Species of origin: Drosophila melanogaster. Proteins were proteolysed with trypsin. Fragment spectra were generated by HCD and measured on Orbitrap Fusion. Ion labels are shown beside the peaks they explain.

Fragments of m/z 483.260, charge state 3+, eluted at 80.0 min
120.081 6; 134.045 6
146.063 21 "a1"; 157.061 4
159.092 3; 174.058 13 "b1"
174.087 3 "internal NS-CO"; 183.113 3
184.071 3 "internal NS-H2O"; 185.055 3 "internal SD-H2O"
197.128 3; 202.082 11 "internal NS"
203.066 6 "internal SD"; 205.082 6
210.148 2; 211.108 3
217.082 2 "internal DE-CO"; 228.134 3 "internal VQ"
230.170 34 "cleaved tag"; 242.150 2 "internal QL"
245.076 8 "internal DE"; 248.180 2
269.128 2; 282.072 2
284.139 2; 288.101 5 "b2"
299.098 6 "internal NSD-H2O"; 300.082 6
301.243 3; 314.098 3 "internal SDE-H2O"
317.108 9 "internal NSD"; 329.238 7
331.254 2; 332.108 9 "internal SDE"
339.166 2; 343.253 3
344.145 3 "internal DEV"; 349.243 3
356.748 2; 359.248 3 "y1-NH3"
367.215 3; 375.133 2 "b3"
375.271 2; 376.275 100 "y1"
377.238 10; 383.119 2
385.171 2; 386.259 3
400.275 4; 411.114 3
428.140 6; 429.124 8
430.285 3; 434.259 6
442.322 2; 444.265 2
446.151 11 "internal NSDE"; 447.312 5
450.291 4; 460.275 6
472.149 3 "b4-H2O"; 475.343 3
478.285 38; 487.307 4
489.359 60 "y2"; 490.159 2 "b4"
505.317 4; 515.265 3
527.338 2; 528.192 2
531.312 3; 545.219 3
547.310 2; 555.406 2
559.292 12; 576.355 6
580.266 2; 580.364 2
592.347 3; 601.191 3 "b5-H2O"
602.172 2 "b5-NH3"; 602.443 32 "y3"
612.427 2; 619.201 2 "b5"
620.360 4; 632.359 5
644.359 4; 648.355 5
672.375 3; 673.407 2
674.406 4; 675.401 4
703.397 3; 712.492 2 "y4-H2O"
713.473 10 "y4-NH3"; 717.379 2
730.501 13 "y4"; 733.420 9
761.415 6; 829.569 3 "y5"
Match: [+42.0106]-MNSDEVQLIK[+229.1629]
Est. probability: 0.99
Modified residues: acetylation on the N-terminus and a TMT 6/10/11-plex tag on K10 | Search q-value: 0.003 | Species: Drosophila melanogaster | Neutral mass: 1446.758 Da